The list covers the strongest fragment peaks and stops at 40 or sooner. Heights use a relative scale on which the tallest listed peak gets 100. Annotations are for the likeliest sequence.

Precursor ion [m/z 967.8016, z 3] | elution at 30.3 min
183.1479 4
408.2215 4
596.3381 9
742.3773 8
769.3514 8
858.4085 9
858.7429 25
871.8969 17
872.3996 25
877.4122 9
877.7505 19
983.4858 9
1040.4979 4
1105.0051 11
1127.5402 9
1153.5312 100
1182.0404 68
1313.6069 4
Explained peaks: -
Sequences that fit: not identified
Observed mass: 2900.383 Da

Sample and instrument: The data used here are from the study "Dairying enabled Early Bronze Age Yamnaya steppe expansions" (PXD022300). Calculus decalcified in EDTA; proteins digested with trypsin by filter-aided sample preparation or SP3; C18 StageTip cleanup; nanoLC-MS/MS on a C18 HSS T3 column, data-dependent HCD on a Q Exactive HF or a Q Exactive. Experimental condition: organism: Homo sapiens; material: dental calculus (ancient). The enzyme used for digestion was trypsin. Data acquired on Q Exactive HF.